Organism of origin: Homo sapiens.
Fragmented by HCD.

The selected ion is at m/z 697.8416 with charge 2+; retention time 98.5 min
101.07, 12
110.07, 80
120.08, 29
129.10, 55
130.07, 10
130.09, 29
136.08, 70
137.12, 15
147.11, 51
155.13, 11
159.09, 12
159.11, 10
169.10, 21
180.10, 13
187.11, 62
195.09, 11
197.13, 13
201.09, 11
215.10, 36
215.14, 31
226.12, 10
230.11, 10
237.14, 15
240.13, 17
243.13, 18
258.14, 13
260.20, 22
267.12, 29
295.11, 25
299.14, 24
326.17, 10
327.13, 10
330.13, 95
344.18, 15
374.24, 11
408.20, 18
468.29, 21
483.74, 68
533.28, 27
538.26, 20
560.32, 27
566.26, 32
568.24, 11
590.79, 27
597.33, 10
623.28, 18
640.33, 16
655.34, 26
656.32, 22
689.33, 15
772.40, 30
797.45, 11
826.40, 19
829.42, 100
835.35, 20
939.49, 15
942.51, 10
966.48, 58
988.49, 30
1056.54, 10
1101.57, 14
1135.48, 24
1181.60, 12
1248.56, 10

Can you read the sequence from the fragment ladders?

For precursor m/z 697.8416 and charge 2+: neutral mass 1393.669 Da.

Reading from the C-terminal end, the y series starts at water plus a proton (19.018):
y1 147.11: +128.09 = K
y2 260.20: +113.09 = L/I
y3 374.24: +114.04 = N
y4 560.32: +186.08 = W
y6 772.40: +212.08 = a mass that would fit D + P
y7 829.42: +57.02 = G
y8 966.48: +137.06 = H
MH+ minus the last y ion: 428.20 = a gap of unknown composition

b series (read from the N-terminus; start 1.007, a proton):
b2 215.10: +214.09 = a mass that would fit D + V
b3 330.13: +115.03 = D
b5 566.26: +236.13 = a mass that would fit H + V
b6 623.28: +57.02 = G
b8 835.35: +212.07 = a mass that would fit D + P
b10 1135.48: +300.13 = a mass that would fit H + Y, or N + W
b11 1248.56: +113.08 = L/I
From the last b ion to the whole peptide (MH+, less water): 128.11 = K

Joining the ladders at b 330.13 and y 966.48: 99.07 = V

Putting the steps together: (214.09 Da)DVHG(212.07 Da)WNLK. This is not a full sequence. Mass does not tell L from I, so L stands for either.

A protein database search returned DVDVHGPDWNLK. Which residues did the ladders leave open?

The gap of 214.09 is DV, calculated 214.095.
The gap of 212.07 is PD, calculated 212.080.
Calculated mass 1393.663 Da; observed 1393.669 Da.

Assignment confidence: 99%
Peak labels: 110.07 imm H, 129.10 y(1)-H2O+, 130.09 y(1)-NH3+, 147.11 y(1)+, 159.09 imm W, 187.11 a(2)+, 195.09 internal-HG, 215.10 b(2)+, 237.14 internal-VH, 260.20 y(2)+, 330.13 b(3)+, 374.24 y(3)+, 483.74 y(8)++, 533.28 y(9)++, 538.26 a(5)+, 560.32 y(4)+, 566.26 b(5)+, 568.24 b(10)++, 590.79 y(10)++, 623.28 b(6)+, 640.33 y(11)++, 772.40 y(6)+, 829.42 y(7)+, 835.35 b(8)+, 966.48 y(8)+, 1135.48 b(10)+, 1248.56 b(11)+